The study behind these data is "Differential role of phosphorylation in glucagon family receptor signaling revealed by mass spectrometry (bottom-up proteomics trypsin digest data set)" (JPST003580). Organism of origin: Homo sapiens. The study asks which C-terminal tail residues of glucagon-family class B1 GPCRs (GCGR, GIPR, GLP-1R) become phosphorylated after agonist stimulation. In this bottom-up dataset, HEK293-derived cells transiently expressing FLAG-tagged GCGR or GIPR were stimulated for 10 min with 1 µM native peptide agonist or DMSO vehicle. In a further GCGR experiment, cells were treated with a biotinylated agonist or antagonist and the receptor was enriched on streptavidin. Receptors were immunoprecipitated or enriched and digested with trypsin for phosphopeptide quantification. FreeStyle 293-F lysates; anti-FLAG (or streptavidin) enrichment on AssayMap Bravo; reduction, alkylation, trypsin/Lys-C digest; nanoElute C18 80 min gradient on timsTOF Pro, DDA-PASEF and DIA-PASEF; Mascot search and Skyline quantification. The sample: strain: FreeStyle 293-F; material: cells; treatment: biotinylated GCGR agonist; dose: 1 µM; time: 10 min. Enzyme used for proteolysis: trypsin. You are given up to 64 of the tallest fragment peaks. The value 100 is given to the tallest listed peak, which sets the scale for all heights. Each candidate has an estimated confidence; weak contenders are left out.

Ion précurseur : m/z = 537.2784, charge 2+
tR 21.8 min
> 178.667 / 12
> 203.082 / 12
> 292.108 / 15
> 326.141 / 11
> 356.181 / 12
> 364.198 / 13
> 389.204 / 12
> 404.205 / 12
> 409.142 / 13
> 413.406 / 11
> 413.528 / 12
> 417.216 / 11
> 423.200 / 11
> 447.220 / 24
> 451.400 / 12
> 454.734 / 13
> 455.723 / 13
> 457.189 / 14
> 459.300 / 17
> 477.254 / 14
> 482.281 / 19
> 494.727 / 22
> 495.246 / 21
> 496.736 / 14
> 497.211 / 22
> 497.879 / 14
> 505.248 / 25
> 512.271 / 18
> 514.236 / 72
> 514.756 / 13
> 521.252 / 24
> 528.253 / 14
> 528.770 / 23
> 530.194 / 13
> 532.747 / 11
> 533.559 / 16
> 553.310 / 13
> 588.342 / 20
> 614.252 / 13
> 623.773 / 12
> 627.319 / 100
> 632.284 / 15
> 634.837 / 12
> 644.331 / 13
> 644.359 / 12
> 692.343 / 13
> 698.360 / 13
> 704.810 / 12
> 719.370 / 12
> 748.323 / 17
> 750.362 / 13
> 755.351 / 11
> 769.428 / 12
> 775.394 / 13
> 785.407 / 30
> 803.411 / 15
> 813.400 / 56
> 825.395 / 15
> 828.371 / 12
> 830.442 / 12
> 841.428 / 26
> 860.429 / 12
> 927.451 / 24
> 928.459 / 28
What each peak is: 860.43 [y7], 514.24 [b4], 627.32 [b5], 813.40 [b6], 927.45 [b7], 497.21 [b4-NH3], 785.41 [a6], 528.77 [precursor-NH3^2], 928.46 [b7+i]
Best candidate: (cam)-RQGDIWNK
Assignment confidence: moderate
Measured neutral mass: 1072.542 Da